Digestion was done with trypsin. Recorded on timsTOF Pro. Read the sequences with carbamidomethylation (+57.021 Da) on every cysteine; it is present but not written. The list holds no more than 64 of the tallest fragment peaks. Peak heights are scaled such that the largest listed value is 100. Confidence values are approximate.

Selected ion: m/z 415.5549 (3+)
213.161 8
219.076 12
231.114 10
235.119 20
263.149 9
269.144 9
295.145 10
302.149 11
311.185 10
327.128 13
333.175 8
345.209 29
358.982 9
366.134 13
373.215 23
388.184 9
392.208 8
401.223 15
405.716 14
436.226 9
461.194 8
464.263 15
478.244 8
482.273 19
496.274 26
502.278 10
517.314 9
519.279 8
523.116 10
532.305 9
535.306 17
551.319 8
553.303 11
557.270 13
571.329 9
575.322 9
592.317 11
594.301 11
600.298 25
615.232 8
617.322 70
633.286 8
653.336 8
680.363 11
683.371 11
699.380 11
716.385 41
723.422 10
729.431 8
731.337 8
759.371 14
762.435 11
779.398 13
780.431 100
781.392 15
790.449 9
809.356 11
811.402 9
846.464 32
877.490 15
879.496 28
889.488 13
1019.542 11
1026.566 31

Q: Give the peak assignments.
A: {"345.209": "y3 +PTK", "482.273": "y4 +H", "723.422": "y6 +IQ", "780.431": "y7 +G", "879.496": "y8 +V", "1026.566": "y9 +F", "219.076": "b2 +AM[+15.9949]", "464.263": "y4-18", "592.317": "y5-18", "762.435": "y7-18", "302.149": "b3-64", "617.322": "b6-18", "699.380": "b7-64", "436.226": "GIQH internal"}

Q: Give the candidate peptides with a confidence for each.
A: AM[+15.9949]FVGIQHPTK [0.99]

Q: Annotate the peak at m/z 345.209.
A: The peak at m/z 345.209 is assigned to y3, which represents the last 3 residues (PTK), charge 1+.

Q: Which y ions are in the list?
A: y3, y4, y6, y7, y8 and y9.

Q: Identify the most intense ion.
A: m/z 780.431 is y7: the last 7 residues (GIQHPTK), charge 1+.